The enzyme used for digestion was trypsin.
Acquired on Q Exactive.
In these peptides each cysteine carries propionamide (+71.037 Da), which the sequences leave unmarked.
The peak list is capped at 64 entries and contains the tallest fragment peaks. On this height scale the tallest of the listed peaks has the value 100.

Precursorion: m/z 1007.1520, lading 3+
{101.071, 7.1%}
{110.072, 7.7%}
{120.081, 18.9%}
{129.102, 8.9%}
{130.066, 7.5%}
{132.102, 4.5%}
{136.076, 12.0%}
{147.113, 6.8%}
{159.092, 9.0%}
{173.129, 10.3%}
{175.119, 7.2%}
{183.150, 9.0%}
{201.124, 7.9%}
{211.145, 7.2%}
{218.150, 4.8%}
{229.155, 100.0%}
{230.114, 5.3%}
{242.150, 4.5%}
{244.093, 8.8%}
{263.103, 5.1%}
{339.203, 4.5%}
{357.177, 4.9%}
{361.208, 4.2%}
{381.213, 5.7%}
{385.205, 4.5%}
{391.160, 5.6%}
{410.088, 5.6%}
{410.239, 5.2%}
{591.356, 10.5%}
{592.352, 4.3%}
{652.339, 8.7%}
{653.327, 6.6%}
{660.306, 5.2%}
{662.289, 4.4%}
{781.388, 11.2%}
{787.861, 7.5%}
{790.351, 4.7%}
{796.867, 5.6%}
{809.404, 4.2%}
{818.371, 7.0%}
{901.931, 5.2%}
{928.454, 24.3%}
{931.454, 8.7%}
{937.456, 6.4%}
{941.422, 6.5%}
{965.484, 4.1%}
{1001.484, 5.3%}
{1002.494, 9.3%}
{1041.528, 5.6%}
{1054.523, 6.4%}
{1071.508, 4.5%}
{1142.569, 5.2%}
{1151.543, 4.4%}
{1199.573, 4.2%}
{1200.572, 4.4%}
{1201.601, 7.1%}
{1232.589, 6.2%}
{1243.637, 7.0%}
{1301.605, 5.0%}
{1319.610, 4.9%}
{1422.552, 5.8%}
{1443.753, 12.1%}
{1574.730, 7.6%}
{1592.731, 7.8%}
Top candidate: AWNATHHIATESWSPLAQGGEGVFDQPL [90%]
Elemental formula: C136H195N37O42
Precursor mass error: +2.7 ppm
Intensity explained: 58%
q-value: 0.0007
Order not shown by the fragments: A1-H7, T10-E11, W13-S14, P15-L16, G19-G22, V23-Q26
Interpreted peaks: 101.071: imm Q, 110.072: imm H, 120.081: imm F, 132.102: y(1), 159.092: imm W, 211.145: y(2)-H2O, 229.155: y(2), 244.093: int(DQ), 263.103: int(FD), 339.203: y(3)-H2O, 391.160: int(FDQ), 410.239: int(PLAQ), 660.306: b(12)^2+, 787.861: b(14)-H2O^2+, 796.867: b(14)^2+, 818.371: b(7), 901.931: b(16)^2+, 928.454: b(17)-H2O^2+, 931.454: b(8), 937.456: b(17)^2+, 1001.484: b(18)^2+, 1002.494: b(9), 1151.543: b(22)^2+, 1199.573: y(12)-H2O, 1200.572: y(12)-H2O iso1, 1232.589: b(11), 1301.605: b(12)-H2O, 1319.610: b(12), 1574.730: b(14)-H2O, 1592.731: b(14)